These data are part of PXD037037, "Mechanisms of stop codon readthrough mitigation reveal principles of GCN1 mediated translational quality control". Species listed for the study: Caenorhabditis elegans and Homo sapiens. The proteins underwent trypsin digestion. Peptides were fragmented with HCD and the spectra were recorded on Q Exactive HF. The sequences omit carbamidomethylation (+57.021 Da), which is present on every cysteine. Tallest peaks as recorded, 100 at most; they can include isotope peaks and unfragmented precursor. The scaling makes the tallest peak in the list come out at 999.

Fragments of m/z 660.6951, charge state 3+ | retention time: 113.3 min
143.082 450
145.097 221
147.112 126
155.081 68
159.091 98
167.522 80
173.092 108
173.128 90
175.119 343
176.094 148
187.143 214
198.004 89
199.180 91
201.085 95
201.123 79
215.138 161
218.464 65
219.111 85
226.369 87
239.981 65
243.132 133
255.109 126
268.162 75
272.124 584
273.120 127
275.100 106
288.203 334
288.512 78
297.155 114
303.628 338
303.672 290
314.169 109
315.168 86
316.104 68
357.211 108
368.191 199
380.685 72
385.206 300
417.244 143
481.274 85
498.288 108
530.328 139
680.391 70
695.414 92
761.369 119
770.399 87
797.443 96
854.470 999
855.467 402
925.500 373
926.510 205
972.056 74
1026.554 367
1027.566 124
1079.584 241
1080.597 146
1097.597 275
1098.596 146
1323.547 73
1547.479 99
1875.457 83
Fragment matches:
  175.119 y1 +R
  288.203 y2 +L
  417.244 y3 +E
  530.328 y4 +I
  797.443 y7 +D[-18.0106]GL
  854.470 y8 +G
  925.500 y9 +A
  1026.554 y10 +T
  1097.597 y11 +A
  143.082 b2 +AA
  272.124 b3 +E
  385.206 b4 +L
  498.288 b5 +I
  770.399 b8 +ANS
  1079.584 y11-H2O
  357.211 a4
  145.097 int AT-CO
  155.081 int AT-H2O
  173.092 int AT
  173.128 int SL-CO
  201.085 int AE
  201.123 int SL
  215.138 int EL-CO
  243.132 int EL
  255.109 int ANS-H2O
  273.120 int ANS
  297.155 int NSL-H2O
  314.169 int AEL
  315.168 int NSL
  855.467 y8 13C
  926.510 y9 13C
  1027.566 y10 13C
  1080.597 y11-H2O 13C
  1098.596 y11 13C
Peptide matches:
1. AAELIANSLATAGD[-18.0106]GLIELR [0.85]
Mods: dehydration on D14; Elemental formula: C86H146N24O29; Error: -2.7 ppm; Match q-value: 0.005; From protein: Prohibitin 1 (PHB1, P35232); Protein's organism: Homo sapiens; Measured neutral mass: 1979.063 Da